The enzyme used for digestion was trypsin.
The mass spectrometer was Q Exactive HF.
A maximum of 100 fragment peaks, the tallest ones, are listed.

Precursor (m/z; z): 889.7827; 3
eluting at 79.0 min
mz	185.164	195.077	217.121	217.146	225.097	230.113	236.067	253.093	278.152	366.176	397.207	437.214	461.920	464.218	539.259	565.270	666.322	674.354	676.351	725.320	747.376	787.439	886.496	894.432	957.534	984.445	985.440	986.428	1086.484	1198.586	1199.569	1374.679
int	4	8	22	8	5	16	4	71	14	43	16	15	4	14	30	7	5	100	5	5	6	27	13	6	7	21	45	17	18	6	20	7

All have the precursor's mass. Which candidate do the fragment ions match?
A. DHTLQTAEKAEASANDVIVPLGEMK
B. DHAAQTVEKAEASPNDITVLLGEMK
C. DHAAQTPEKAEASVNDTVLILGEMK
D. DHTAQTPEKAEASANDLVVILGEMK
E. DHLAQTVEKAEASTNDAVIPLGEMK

E = DHLAQTVEKAEASTNDAVIPLGEMK.

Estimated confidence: 0.99
Fragment annotation:
674.35	y(6)
253.09	b(2)
366.18	b(3)
787.44	y(7)
230.11	QT internal
397.21	PLGE internal
437.21	b(4)
278.15	y(2)
464.22	y(4)
886.50	y(8)
957.53	y(9)
565.27	b(5)
1374.68	y(13)
894.43	b(8)
747.38	b(7)-18
666.32	b(6)
225.10	a(2)